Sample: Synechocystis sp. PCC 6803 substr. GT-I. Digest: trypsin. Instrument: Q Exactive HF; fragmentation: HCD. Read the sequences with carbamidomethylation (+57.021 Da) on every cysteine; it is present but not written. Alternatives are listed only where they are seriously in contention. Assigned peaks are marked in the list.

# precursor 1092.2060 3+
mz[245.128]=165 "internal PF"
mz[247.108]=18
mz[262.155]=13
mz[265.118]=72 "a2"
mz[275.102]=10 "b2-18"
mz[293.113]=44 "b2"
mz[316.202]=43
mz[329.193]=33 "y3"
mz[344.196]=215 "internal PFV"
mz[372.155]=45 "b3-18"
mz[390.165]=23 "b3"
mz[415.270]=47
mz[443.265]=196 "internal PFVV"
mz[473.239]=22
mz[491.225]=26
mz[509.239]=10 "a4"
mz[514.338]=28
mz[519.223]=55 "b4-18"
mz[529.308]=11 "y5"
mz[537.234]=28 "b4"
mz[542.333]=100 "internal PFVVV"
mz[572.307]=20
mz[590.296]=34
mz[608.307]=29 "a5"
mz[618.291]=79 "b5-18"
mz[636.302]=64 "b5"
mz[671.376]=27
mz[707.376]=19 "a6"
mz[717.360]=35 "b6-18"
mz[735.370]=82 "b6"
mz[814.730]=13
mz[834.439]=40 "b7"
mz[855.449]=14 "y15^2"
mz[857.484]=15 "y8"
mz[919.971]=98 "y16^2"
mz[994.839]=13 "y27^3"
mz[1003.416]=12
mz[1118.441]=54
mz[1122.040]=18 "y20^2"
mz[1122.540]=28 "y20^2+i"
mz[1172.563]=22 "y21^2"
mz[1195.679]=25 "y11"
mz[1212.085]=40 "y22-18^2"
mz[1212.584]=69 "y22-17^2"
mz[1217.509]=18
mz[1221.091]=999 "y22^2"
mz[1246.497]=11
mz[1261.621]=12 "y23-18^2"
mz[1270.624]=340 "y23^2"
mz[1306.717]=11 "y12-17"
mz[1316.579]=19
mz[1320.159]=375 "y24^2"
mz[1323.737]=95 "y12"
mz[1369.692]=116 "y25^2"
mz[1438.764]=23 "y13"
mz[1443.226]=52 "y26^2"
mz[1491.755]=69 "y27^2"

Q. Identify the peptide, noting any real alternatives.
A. EYPFVVVPTGTMDERDDQPQLSQLSLPGR
Confidence: confident, 99%